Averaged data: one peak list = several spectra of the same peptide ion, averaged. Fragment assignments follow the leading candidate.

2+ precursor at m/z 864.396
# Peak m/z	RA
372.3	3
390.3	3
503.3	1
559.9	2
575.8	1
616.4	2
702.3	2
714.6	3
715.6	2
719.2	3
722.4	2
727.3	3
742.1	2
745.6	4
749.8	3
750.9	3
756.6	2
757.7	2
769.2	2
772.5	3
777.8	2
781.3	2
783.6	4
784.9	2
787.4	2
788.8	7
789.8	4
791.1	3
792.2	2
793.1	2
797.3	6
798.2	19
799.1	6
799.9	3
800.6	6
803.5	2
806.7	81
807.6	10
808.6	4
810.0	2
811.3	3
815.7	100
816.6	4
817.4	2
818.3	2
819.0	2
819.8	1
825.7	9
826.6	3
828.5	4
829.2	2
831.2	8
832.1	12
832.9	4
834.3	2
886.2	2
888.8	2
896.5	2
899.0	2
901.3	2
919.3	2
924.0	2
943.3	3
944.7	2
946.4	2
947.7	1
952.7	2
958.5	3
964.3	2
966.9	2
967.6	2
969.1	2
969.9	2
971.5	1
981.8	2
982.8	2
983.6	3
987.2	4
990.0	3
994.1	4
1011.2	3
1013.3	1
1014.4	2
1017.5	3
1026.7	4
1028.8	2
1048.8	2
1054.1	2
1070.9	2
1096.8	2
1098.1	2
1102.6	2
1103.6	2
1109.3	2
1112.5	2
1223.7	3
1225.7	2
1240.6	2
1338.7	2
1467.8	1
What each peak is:
390.3  y3
616.4  y5
745.6  y6
1102.6  y9
983.6  b9
1240.6  b12-H3PO4
815.7  prec-H3PO4 2+
Peptide call: INGSSS[Phospho]NKDELIENK
ID confidence: possible, 40%
Could also be: INGSS[Phospho]SNKDELIENK (unlikely, 30%); INGS[Phospho]SSNKDELIENK (unlikely, 25%)

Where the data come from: The sample was sourced from Plasmodium falciparum. Fragmented by CID. Expect fragment mass errors of up to 0.5 m/z.